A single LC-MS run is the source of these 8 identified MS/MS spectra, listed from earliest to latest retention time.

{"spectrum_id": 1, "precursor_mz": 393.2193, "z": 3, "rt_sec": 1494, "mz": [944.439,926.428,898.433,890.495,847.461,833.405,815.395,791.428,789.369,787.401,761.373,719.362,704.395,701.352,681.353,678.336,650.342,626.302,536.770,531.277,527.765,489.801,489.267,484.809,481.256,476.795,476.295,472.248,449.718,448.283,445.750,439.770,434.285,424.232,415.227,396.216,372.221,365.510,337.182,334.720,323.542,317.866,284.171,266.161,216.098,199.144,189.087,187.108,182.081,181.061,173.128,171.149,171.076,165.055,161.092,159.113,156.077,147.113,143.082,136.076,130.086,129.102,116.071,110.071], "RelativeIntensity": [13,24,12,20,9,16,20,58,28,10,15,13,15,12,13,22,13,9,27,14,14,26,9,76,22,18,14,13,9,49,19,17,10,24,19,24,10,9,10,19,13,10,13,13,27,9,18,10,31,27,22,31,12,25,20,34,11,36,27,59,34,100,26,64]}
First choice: STVVSSKEVNK [firm]
Precursor mass error: +0.9 ppm; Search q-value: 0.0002
Fragment ions: 129.102 y1-H2O; 791.428 y7; 147.113 y1; 130.086 y1-NH3; 396.216 y7++; 161.092 a2; 890.495 y8; 445.750 y8++; 189.087 b2; 704.395 y6; 171.076 b2-H2O; 489.267 y4

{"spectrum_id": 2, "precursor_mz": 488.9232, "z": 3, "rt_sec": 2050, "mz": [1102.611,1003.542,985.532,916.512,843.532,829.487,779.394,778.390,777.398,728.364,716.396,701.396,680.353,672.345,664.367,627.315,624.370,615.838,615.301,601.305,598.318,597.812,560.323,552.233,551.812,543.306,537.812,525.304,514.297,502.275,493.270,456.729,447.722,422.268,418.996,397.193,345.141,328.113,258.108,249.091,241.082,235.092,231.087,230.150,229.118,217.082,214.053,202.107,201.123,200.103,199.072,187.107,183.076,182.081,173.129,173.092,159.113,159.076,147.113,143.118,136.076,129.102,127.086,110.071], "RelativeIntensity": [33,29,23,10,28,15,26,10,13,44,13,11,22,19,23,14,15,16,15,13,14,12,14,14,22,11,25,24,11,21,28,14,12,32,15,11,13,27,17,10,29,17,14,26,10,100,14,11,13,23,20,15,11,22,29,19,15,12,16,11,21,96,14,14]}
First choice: TKTAKDALSSVQES [firm]
Precursor mass error: +0.7 ppm; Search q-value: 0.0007
Fragment ions: 217.082 y2-H2O; 1102.611 b11; 1003.542 b10; 493.270 b10-H2O++; 230.150 b2; 985.532 b10-H2O; 551.812 b11++; 680.353 b13++; 502.275 b10++; 235.092 y2; 615.838 b12++; 716.396 b7; 345.141 y3-H2O; 916.512 b9

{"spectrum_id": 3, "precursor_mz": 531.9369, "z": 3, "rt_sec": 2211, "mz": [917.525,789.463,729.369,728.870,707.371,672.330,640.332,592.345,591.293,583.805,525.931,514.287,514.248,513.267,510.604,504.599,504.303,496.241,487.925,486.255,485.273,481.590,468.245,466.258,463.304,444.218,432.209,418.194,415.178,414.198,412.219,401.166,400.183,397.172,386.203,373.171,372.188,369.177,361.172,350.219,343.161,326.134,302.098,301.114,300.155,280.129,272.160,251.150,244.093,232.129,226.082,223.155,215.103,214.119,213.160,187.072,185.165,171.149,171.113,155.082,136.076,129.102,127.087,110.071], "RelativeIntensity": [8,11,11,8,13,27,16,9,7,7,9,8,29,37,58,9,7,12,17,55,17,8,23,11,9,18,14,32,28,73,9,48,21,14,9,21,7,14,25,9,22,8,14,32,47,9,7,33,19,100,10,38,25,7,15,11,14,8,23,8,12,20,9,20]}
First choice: HIVLEDGTKM[Oxidation]KGYS [firm]
Precursor mass error: +1.3 ppm; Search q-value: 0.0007
Fragment ions: 510.604 precursor-CH4SO+++; 223.155 a2; 251.150 b2; 672.330 y12++; 110.071 H immonium; 444.218 y8++; 640.332 y12-CH4SO++; 707.371 b6; 136.076 Y immonium; 729.369 y13++ isotope; 525.931 precursor-H2O+++; 463.304 b4; 350.219 b3; 592.345 b5; 412.219 y8-CH4SO++; 326.134 y3; 728.870 y13++

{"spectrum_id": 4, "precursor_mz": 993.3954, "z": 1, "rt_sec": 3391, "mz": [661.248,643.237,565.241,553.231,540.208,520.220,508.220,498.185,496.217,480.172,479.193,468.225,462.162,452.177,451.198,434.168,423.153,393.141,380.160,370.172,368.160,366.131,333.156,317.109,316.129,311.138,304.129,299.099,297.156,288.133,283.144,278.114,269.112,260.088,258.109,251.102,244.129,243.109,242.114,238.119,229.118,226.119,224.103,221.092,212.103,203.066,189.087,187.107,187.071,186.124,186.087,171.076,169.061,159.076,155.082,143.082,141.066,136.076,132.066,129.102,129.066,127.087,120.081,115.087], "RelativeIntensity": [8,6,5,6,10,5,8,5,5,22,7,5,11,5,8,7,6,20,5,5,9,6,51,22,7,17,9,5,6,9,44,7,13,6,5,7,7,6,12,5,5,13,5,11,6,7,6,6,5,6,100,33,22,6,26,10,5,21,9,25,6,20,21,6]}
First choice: GQFYGGDSY [firm]
Precursor mass error: +0.6 ppm; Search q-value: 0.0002
Fragment ions: 186.087 b2; 333.156 b3; 480.172 y5-H2O; 317.109 internal GGDS; 120.081 F immonium; 136.076 Y immonium; 393.141 internal YGGD; 269.112 y2; 368.160 internal FYG; 661.248 y6; 479.193 b4-NH3; 251.102 y2-H2O; 278.114 internal YGG; 423.153 y4-H2O; 260.088 internal GDS; 643.237 y6-H2O; 366.131 y3-H2O; 553.231 b5; 498.185 y5; 468.225 a4; 496.217 b4

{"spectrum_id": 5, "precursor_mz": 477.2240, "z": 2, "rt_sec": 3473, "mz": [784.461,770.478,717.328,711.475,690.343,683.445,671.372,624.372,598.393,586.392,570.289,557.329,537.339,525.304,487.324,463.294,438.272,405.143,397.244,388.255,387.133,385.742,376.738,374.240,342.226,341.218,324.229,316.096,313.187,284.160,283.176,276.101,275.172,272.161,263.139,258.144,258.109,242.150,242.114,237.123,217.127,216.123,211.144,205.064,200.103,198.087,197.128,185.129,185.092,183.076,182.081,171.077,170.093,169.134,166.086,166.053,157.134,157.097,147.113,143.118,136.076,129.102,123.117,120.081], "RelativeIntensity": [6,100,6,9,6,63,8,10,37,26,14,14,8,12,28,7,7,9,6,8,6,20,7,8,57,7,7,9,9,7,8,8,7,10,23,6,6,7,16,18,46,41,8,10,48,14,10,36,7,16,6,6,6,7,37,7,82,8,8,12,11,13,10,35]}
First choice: AQIAEGM[Oxidation]AF [firm]
Precursor mass error: +1.1 ppm; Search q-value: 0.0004
Fragment ions: 200.103 b2; 166.086 y1; 120.081 F immonium; 237.123 y2; 183.076 b2-NH3; 570.289 b6; 313.187 b3; 690.343 y7-CH4SO; 717.328 b7

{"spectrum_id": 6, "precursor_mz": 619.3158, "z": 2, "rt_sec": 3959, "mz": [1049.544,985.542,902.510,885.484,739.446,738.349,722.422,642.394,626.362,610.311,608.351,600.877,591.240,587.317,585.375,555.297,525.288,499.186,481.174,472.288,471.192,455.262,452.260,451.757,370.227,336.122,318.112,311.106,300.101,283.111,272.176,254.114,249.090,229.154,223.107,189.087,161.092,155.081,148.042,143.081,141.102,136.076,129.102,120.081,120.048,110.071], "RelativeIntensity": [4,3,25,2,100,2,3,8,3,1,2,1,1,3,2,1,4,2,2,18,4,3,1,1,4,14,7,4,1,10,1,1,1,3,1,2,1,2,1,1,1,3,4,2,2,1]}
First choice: STM[Oxidation]YPGLPSRL [firm]
Precursor mass error: -0.2 ppm; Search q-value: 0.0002
Fragment ions: 739.446 y7; 902.510 y8; 472.288 y4; 336.122 b3; 283.111 internal M[Oxidation]Y-CO; 642.394 y6; 318.112 b3-H2O; 370.227 y7++; 1049.544 y9; 311.106 internal M[Oxidation]Y; 471.192 a4; 136.076 Y immonium; 587.317 precursor-CH4SO++; 722.422 y7-NH3; 985.542 y9-CH4SO; 455.262 y4-NH3; 499.186 b4; 189.087 b2; 481.174 b4-H2O; 608.351 internal PGLPSR; 585.375 y5; 155.081 internal PG; 885.484 y8-NH3; 161.092 a2; 249.090 internal TM[Oxidation]; 610.311 precursor-H2O++; 451.757 y8++

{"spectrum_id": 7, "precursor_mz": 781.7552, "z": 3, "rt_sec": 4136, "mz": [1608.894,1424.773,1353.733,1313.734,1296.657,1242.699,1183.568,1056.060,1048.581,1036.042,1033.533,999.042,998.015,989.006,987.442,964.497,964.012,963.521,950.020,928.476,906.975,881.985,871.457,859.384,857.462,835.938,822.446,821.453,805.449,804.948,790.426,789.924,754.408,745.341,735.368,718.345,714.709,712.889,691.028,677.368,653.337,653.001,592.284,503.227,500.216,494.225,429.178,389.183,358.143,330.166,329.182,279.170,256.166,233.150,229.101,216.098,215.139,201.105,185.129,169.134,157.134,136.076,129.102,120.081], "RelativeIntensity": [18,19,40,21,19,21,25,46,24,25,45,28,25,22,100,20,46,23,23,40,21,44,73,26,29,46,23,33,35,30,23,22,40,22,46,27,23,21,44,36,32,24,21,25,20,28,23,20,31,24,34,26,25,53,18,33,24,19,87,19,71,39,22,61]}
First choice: ALAPMEAAKVRIQTQPGYANTL [good]
Precursor mass error: +0.9 ppm; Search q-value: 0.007
Fragment ions: 185.129 b2; 157.134 a2; 233.150 y2; 735.368 y7; 1056.060 b20++; 881.985 b17++; 136.076 Y immonium; 805.449 b15++ isotope; 329.182 y3-H2O; 821.453 y15-H2O++; 358.143 internal PME; 804.948 b15++; 857.462 y16-NH3++; 999.042 b19++; 718.345 y7-NH3; 256.166 b3; 503.227 internal PGYAN; 1036.042 y19-NH3++; 330.166 y3-NH3; 215.139 y2-H2O; 963.521 b18++; 429.178 internal APME; 389.183 internal PGYA; 500.216 internal PMEAA; 1608.894 b15

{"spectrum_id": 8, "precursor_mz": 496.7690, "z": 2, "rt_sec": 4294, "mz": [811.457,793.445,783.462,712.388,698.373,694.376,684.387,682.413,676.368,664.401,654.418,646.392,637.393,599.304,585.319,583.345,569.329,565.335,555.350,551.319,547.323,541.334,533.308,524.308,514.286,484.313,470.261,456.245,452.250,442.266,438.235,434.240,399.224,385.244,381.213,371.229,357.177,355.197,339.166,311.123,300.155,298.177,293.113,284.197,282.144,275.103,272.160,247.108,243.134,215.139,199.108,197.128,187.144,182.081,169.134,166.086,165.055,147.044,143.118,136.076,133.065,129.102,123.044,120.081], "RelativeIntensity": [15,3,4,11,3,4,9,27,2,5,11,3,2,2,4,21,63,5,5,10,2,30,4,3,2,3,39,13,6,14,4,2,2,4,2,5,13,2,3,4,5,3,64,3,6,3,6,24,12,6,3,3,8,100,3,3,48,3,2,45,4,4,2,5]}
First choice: VPTTGIIEY [firm]
Precursor mass error: +0.8 ppm; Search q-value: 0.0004
Fragment ions: 182.081 y1; 293.113 y2-H2O; 569.329 b6; 136.076 Y immonium; 470.261 internal PTTGI; 541.334 a6; 682.413 b7; 583.345 internal PTTGII; 811.457 b8; 456.245 b5; 357.177 internal PTTG; 243.134 internal IE; 654.418 a7; 551.319 b6-H2O; 215.139 internal IE-CO; 282.144 internal PTT-H2O; 272.160 internal TGI; 371.229 a4; 300.155 internal PTT; 664.401 b7-H2O; 311.123 y2; 783.462 a8; 385.244 internal TGII; 438.235 b5-H2O; 197.128 b2; 199.108 internal PT; 793.445 b8-H2O; 298.177 b3; 169.134 a2; 284.197 internal GII; 399.224 b4; 381.213 b4-H2O

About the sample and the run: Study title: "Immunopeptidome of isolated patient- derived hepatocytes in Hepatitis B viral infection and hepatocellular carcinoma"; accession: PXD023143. Sample species: Homo sapiens. Conditions of this sample: extract: HLA-I bound peptides (immunoprecipitation). Which protease was used? None; the peptides were measured undigested. Acquisition: HCD on Orbitrap Fusion Lumos.